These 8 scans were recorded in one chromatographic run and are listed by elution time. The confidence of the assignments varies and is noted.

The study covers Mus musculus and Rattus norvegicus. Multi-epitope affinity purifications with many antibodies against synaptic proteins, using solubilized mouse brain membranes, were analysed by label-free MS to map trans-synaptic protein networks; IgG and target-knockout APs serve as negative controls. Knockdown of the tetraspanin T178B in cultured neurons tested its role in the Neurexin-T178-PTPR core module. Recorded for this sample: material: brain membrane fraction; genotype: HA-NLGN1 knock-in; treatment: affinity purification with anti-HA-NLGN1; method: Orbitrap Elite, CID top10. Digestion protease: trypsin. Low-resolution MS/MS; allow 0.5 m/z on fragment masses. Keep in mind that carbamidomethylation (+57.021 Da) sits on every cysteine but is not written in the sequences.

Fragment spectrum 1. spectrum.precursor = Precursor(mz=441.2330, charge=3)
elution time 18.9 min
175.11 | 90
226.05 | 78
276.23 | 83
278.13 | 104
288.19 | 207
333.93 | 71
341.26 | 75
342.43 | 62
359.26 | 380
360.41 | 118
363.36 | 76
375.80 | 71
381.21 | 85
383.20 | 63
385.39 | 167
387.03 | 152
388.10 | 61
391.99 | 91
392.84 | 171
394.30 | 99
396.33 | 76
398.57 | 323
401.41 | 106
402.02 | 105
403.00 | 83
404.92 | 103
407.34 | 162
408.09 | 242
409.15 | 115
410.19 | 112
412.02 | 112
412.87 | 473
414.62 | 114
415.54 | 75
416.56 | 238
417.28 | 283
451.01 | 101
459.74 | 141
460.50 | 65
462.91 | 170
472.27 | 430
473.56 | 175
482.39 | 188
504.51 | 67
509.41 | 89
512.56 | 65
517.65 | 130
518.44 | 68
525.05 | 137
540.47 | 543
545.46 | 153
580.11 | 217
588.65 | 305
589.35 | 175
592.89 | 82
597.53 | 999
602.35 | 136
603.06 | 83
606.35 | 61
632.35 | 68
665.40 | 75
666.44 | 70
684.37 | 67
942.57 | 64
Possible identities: no confident match

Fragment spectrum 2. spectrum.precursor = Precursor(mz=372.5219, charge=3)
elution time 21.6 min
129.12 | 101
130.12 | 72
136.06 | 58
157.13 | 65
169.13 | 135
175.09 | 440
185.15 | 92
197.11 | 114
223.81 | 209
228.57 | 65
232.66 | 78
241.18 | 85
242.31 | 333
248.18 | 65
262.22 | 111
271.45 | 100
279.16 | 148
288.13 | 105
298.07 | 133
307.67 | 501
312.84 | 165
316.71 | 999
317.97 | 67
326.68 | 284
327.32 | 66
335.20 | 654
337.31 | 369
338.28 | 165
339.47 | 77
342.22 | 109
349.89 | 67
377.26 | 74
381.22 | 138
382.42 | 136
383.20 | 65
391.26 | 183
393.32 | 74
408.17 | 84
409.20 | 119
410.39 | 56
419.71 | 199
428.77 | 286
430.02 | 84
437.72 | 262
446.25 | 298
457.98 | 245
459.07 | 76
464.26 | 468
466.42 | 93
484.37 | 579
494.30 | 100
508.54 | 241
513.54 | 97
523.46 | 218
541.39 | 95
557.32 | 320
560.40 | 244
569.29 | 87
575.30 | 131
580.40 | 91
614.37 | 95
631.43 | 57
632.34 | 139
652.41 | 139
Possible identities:
- KLLEGE(-h2o)ECR: 90%
Theoretical neutral mass: 1114.5441 Da; Precursor error: -0.2 ppm; Intensity explained: 52%; Backbone bonds with an ion: 8 of 8; Residues whose order the peaks leave open: none
Explained peaks:
129.12 | 101 n/a
130.12 | 72 n/a
136.06 | 58 n/a
157.13 | 65 y1-H2O
169.13 | 135 n/a
175.09 | 440 y1
185.15 | 92 n/a
197.11 | 114 n/a
223.81 | 209 n/a
228.57 | 65 n/a
232.66 | 78 y3++
241.18 | 85 n/a
242.31 | 333 b2
248.18 | 65 n/a
262.22 | 111 n/a
271.45 | 100 b5++
279.16 | 148 n/a
288.13 | 105 y4++
298.07 | 133 n/a
307.67 | 501 n/a
312.84 | 165 n/a
316.71 | 999 y5++
317.97 | 67 n/a
326.68 | 284 b6++
327.32 | 66 a3
335.20 | 654 y2
337.31 | 369 b3-H2O
338.28 | 165 n/a
339.47 | 77 n/a
342.22 | 109 n/a
349.89 | 67 n/a
377.26 | 74 n/a
381.22 | 138 y6++
382.42 | 136 n/a
383.20 | 65 n/a
391.26 | 183 b7++
393.32 | 74 n/a
408.17 | 84 n/a
409.20 | 119 n/a
410.39 | 56 n/a
419.71 | 199 n/a
428.77 | 286 n/a
430.02 | 84 n/a
437.72 | 262 y7++
446.25 | 298 y3-H2O
457.98 | 245 n/a
459.07 | 76 n/a
464.26 | 468 y3
466.42 | 93 n/a
484.37 | 579 b4
494.30 | 100 y8++
508.54 | 241 n/a
513.54 | 97 n/a
523.46 | 218 n/a
541.39 | 95 b5
557.32 | 320 n/a
560.40 | 244 n/a
569.29 | 87 n/a
575.30 | 131 y4
580.40 | 91 n/a
614.37 | 95 n/a
631.43 | 57 n/a
632.34 | 139 y5
652.41 | 139 b6

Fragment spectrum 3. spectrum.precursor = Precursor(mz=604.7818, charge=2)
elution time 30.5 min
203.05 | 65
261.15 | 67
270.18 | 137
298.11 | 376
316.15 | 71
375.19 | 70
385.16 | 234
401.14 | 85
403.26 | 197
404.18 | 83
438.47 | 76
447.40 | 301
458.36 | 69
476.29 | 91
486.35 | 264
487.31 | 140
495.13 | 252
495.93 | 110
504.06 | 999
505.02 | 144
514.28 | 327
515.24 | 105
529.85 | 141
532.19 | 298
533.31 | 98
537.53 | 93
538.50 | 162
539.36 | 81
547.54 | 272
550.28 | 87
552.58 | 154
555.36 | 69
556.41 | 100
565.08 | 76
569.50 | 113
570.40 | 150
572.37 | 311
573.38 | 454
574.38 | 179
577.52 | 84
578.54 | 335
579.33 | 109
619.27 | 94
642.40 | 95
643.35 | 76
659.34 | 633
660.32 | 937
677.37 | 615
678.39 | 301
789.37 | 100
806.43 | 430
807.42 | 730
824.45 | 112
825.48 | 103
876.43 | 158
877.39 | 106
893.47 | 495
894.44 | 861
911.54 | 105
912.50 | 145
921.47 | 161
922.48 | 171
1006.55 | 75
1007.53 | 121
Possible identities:
- DSLSFSNT(-h2o)NNK: 55%
- DSLSFS(-h2o)NTNNK: 10%
- DSLS(-h2o)FSNTNNK: 10%
Explained peaks, assuming the first:
203.05 | 65 b2
261.15 | 67 y2
270.18 | 137 n/a
298.11 | 376 b3-H2O
316.15 | 71 b3
375.19 | 70 n/a
385.16 | 234 b4-H2O
401.14 | 85 n/a
403.26 | 197 b4
404.18 | 83 n/a
438.47 | 76 y8-H2O++
447.40 | 301 y8++
458.36 | 69 y4
476.29 | 91 n/a
486.35 | 264 n/a
487.31 | 140 n/a
495.13 | 252 n/a
495.93 | 110 n/a
504.06 | 999 y9++
505.02 | 144 n/a
514.28 | 327 n/a
515.24 | 105 n/a
529.85 | 141 n/a
532.19 | 298 b5-H2O
533.31 | 98 b5-H2O M+1
537.53 | 93 n/a
538.50 | 162 n/a
539.36 | 81 n/a
547.54 | 272 y10++
550.28 | 87 b5
552.58 | 154 n/a
555.36 | 69 y5-NH3
556.41 | 100 n/a
565.08 | 76 n/a
569.50 | 113 n/a
570.40 | 150 n/a
572.37 | 311 y5
573.38 | 454 n/a
574.38 | 179 n/a
577.52 | 84 n/a
578.54 | 335 n/a
579.33 | 109 n/a
619.27 | 94 b6-H2O
642.40 | 95 n/a
643.35 | 76 n/a
659.34 | 633 y6
660.32 | 937 n/a
677.37 | 615 n/a
678.39 | 301 n/a
789.37 | 100 y7-NH3
806.43 | 430 y7
807.42 | 730 n/a
824.45 | 112 n/a
825.48 | 103 n/a
876.43 | 158 y8-NH3
877.39 | 106 y8-NH3 M+1
893.47 | 495 y8
894.44 | 861 n/a
911.54 | 105 n/a
912.50 | 145 n/a
921.47 | 161 n/a
922.48 | 171 n/a
1006.55 | 75 y9
1007.53 | 121 n/a

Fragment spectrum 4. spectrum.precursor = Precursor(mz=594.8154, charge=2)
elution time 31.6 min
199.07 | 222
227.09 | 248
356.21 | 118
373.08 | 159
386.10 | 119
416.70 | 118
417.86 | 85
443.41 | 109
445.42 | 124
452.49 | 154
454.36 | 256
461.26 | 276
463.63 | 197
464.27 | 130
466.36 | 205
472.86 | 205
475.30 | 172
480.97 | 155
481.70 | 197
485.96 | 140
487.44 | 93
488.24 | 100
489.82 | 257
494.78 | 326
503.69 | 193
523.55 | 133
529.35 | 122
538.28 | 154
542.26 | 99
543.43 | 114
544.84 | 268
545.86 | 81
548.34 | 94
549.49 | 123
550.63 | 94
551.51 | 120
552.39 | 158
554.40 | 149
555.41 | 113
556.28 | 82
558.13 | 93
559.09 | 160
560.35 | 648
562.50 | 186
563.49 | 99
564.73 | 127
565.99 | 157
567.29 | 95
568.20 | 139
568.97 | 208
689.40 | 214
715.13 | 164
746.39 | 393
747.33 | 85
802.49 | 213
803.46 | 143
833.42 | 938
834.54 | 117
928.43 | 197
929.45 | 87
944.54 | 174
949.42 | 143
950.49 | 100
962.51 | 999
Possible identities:
- LLQ(deam)SGNSDVVR: 99%
Theoretical neutral mass: 1187.6146 Da; Precursor error: +1.4 ppm; Intensity explained: 30%; Backbone bonds with an ion: 6 of 10; Residues whose order the peaks leave open: N6-S7, D8-R11
Explained peaks:
199.07 | 222 n/a
227.09 | 248 b2
356.21 | 118 b3
373.08 | 159 n/a
386.10 | 119 n/a
416.70 | 118 n/a
417.86 | 85 n/a
443.41 | 109 b4
445.42 | 124 n/a
452.49 | 154 n/a
454.36 | 256 n/a
461.26 | 276 n/a
463.63 | 197 n/a
464.27 | 130 n/a
466.36 | 205 n/a
472.86 | 205 n/a
475.30 | 172 n/a
480.97 | 155 n/a
481.70 | 197 y9++
485.96 | 140 n/a
487.44 | 93 n/a
488.24 | 100 y4
489.82 | 257 n/a
494.78 | 326 n/a
503.69 | 193 n/a
523.55 | 133 n/a
529.35 | 122 n/a
538.28 | 154 y10++
542.26 | 99 n/a
543.43 | 114 n/a
544.84 | 268 n/a
545.86 | 81 n/a
548.34 | 94 n/a
549.49 | 123 n/a
550.63 | 94 n/a
551.51 | 120 n/a
552.39 | 158 n/a
554.40 | 149 n/a
555.41 | 113 n/a
556.28 | 82 n/a
558.13 | 93 n/a
559.09 | 160 n/a
560.35 | 648 n/a
562.50 | 186 n/a
563.49 | 99 n/a
564.73 | 127 n/a
565.99 | 157 n/a
567.29 | 95 n/a
568.20 | 139 n/a
568.97 | 208 n/a
689.40 | 214 y6
715.13 | 164 n/a
746.39 | 393 y7
747.33 | 85 y7 M+1
802.49 | 213 n/a
803.46 | 143 n/a
833.42 | 938 y8
834.54 | 117 y8 M+1
928.43 | 197 n/a
929.45 | 87 n/a
944.54 | 174 n/a
949.42 | 143 n/a
950.49 | 100 n/a
962.51 | 999 y9

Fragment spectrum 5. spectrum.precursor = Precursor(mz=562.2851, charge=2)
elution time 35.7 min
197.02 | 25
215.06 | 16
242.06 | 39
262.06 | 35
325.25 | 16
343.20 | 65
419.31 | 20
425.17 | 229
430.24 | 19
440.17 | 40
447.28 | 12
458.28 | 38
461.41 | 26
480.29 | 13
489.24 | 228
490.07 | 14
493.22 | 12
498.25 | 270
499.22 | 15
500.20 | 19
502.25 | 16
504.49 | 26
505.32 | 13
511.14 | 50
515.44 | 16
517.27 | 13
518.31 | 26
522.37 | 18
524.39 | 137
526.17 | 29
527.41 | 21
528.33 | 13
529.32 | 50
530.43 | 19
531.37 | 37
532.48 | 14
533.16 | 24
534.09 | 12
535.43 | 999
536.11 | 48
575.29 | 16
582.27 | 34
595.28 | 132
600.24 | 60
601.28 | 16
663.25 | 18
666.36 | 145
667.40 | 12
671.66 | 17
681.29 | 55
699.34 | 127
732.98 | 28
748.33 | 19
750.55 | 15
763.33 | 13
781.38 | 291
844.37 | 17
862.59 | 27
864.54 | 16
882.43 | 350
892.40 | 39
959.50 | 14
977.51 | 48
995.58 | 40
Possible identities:
- KDVDAAYVS(fo)K: 85%
Theoretical neutral mass: 1122.5557 Da; Precursor error: -0.1 ppm; Intensity explained: 36%; Backbone bonds with an ion: 6 of 9; Residues whose order the peaks leave open: D2-V3, Y7-V8, S9-K10
Explained peaks:
197.02 | 25 n/a
215.06 | 16 n/a
242.06 | 39 n/a
262.06 | 35 y2
325.25 | 16 n/a
343.20 | 65 n/a
419.31 | 20 n/a
425.17 | 229 n/a
430.24 | 19 n/a
440.17 | 40 b4-H2O
447.28 | 12 n/a
458.28 | 38 b4
461.41 | 26 n/a
480.29 | 13 n/a
489.24 | 228 b9++ or y9-H2O++
490.07 | 14 n/a
493.22 | 12 n/a
498.25 | 270 y9++
499.22 | 15 n/a
500.20 | 19 n/a
502.25 | 16 n/a
504.49 | 26 n/a
505.32 | 13 n/a
511.14 | 50 n/a
515.44 | 16 n/a
517.27 | 13 n/a
518.31 | 26 n/a
522.37 | 18 n/a
524.39 | 137 y4
526.17 | 29 n/a
527.41 | 21 n/a
528.33 | 13 n/a
529.32 | 50 b5
530.43 | 19 b5 M+1
531.37 | 37 n/a
532.48 | 14 n/a
533.16 | 24 n/a
534.09 | 12 n/a
535.43 | 999 n/a
536.11 | 48 n/a
575.29 | 16 n/a
582.27 | 34 b6-H2O
595.28 | 132 y5
600.24 | 60 b6
601.28 | 16 b6 M+1
663.25 | 18 n/a
666.36 | 145 y6
667.40 | 12 y6 M+1
671.66 | 17 n/a
681.29 | 55 n/a
699.34 | 127 n/a
732.98 | 28 n/a
748.33 | 19 n/a
750.55 | 15 n/a
763.33 | 13 n/a
781.38 | 291 y7
844.37 | 17 n/a
862.59 | 27 n/a
864.54 | 16 n/a
882.43 | 350 n/a
892.40 | 39 n/a
959.50 | 14 n/a
977.51 | 48 n/a
995.58 | 40 y9

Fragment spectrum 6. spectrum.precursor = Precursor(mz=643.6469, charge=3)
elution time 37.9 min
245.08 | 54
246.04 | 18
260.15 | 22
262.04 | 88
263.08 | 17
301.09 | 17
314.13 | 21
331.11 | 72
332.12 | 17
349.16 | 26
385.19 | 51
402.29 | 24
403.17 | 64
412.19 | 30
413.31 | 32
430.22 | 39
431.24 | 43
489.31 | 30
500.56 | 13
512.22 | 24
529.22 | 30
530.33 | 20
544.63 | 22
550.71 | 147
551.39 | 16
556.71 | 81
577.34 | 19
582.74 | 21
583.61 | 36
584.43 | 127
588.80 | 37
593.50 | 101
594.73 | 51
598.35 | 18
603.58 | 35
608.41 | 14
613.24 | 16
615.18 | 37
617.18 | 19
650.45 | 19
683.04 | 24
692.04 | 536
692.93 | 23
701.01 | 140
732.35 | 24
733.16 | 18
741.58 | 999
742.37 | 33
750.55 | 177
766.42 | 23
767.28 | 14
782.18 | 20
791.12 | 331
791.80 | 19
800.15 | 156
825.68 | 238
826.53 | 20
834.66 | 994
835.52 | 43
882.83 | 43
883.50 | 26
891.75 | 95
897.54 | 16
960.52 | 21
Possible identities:
- FNSVVT(-h2o)NPQGHYNPSTGK: 50%
- FNS(-h2o)VVTNPQGHYNPSTGK: 35%
Explained peaks, assuming the first:
245.08 | 54 n/a
246.04 | 18 n/a
260.15 | 22 n/a
262.04 | 88 b2
263.08 | 17 n/a
301.09 | 17 n/a
314.13 | 21 n/a
331.11 | 72 b3-H2O
332.12 | 17 n/a
349.16 | 26 b3
385.19 | 51 n/a
402.29 | 24 n/a
403.17 | 64 n/a
412.19 | 30 n/a
413.31 | 32 n/a
430.22 | 39 b4-H2O
431.24 | 43 b4-NH3
489.31 | 30 y5
500.56 | 13 n/a
512.22 | 24 n/a
529.22 | 30 b5-H2O
530.33 | 20 n/a
544.63 | 22 n/a
550.71 | 147 y16-H2O+++
551.39 | 16 n/a
556.71 | 81 y16+++
577.34 | 19 n/a
582.74 | 21 n/a
583.61 | 36 n/a
584.43 | 127 y11-H2O++
588.80 | 37 n/a
593.50 | 101 y11++
594.73 | 51 n/a
598.35 | 18 n/a
603.58 | 35 n/a
608.41 | 14 n/a
613.24 | 16 n/a
615.18 | 37 n/a
617.18 | 19 n/a
650.45 | 19 n/a
683.04 | 24 n/a
692.04 | 536 y13++
692.93 | 23 n/a
701.01 | 140 n/a
732.35 | 24 n/a
733.16 | 18 n/a
741.58 | 999 y14++
742.37 | 33 n/a
750.55 | 177 n/a
766.42 | 23 y7
767.28 | 14 y7 M+1
782.18 | 20 n/a
791.12 | 331 y15++
791.80 | 19 n/a
800.15 | 156 n/a
825.68 | 238 y16-H2O++
826.53 | 20 n/a
834.66 | 994 y16++
835.52 | 43 n/a
882.83 | 43 n/a
883.50 | 26 n/a
891.75 | 95 y17++ or b17++
897.54 | 16 n/a
960.52 | 21 y9

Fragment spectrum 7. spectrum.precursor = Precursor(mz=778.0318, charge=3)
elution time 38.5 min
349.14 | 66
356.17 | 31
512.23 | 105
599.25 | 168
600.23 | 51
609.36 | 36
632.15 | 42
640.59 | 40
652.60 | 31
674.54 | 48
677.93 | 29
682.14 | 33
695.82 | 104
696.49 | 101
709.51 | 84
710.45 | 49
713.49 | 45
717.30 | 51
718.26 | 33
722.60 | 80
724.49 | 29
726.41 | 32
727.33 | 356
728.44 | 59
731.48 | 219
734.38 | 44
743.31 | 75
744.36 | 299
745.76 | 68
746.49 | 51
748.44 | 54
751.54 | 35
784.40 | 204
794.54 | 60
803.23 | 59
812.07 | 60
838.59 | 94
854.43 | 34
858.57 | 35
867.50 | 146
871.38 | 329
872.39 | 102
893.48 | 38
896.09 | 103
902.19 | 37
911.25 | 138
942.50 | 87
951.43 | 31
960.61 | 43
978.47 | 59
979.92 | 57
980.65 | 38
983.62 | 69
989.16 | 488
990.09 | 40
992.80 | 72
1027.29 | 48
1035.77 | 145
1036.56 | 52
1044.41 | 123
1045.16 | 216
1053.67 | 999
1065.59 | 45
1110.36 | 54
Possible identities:
- LLEGEDAHLSS(-h2o)QQASGQSYSSR: 65%
- LLEGEDAHLS(-h2o)SQQASGQSYSSR: 15%
Explained peaks, assuming the first:
349.14 | 66 y3
356.17 | 31 b3
512.23 | 105 y4
599.25 | 168 y5
600.23 | 51 y5 M+1
609.36 | 36 n/a
632.15 | 42 n/a
640.59 | 40 n/a
652.60 | 31 n/a
674.54 | 48 n/a
677.93 | 29 y13++
682.14 | 33 n/a
695.82 | 104 b13++
696.49 | 101 n/a
709.51 | 84 n/a
710.45 | 49 n/a
713.49 | 45 n/a
717.30 | 51 n/a
718.26 | 33 n/a
722.60 | 80 b14-H2O++
724.49 | 29 n/a
726.41 | 32 n/a
727.33 | 356 y6
728.44 | 59 n/a
731.48 | 219 b14++
734.38 | 44 n/a
743.31 | 75 n/a
744.36 | 299 n/a
745.76 | 68 n/a
746.49 | 51 n/a
748.44 | 54 n/a
751.54 | 35 n/a
784.40 | 204 y7
794.54 | 60 n/a
803.23 | 59 n/a
812.07 | 60 n/a
838.59 | 94 y16++
854.43 | 34 n/a
858.57 | 35 n/a
867.50 | 146 b17++
871.38 | 329 y8
872.39 | 102 y8 M+1
893.48 | 38 n/a
896.09 | 103 y17++
902.19 | 37 n/a
911.25 | 138 b18++
942.50 | 87 y9
951.43 | 31 n/a
960.61 | 43 n/a
978.47 | 59 b9
979.92 | 57 n/a
980.65 | 38 n/a
983.62 | 69 n/a
989.16 | 488 y19++
990.09 | 40 n/a
992.80 | 72 n/a
1027.29 | 48 n/a
1035.77 | 145 b20++
1036.56 | 52 n/a
1044.41 | 123 y20-H2O++
1045.16 | 216 n/a
1053.67 | 999 y20++
1065.59 | 45 b10
1110.36 | 54 n/a

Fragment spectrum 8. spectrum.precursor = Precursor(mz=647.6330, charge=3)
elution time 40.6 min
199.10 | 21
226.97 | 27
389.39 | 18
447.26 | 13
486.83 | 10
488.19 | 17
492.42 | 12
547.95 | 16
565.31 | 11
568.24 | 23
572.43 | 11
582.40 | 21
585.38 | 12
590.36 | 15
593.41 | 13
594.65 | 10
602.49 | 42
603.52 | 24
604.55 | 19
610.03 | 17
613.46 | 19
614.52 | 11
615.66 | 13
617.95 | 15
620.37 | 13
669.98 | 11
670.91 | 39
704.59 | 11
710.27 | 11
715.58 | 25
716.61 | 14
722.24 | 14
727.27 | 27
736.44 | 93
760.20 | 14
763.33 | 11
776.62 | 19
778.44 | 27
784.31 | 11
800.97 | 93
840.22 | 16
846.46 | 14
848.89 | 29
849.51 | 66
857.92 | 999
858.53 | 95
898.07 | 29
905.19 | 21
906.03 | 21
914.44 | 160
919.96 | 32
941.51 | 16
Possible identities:
- MSM(ox)KEVDEQMLNVQNK selected as M+1: 35%
- MSM(ox)KEVDEQ(deam)MLNVQNK: 15%
- M(ox)SMKEVDEQ(deam)MLNVQNK: 5%
Explained peaks, assuming the first:
199.10 | 21 n/a
226.97 | 27 n/a
389.39 | 18 n/a
447.26 | 13 n/a
486.83 | 10 n/a
488.19 | 17 n/a
492.42 | 12 n/a
547.95 | 16 n/a
565.31 | 11 n/a
568.24 | 23 n/a
572.43 | 11 n/a
582.40 | 21 n/a
585.38 | 12 n/a
590.36 | 15 n/a
593.41 | 13 n/a
594.65 | 10 n/a
602.49 | 42 y5
603.52 | 24 n/a
604.55 | 19 n/a
610.03 | 17 n/a
613.46 | 19 n/a
614.52 | 11 n/a
615.66 | 13 n/a
617.95 | 15 n/a
620.37 | 13 n/a
669.98 | 11 n/a
670.91 | 39 n/a
704.59 | 11 n/a
710.27 | 11 n/a
715.58 | 25 y6
716.61 | 14 y6 M+1
722.24 | 14 n/a
727.27 | 27 b12++
736.44 | 93 n/a
760.20 | 14 n/a
763.33 | 11 n/a
776.62 | 19 n/a
778.44 | 27 n/a
784.31 | 11 n/a
800.97 | 93 n/a
840.22 | 16 n/a
846.46 | 14 n/a
848.89 | 29 n/a
849.51 | 66 n/a
857.92 | 999 n/a
858.53 | 95 n/a
898.07 | 29 n/a
905.19 | 21 y15++
906.03 | 21 n/a
914.44 | 160 n/a
919.96 | 32 n/a
941.51 | 16 n/a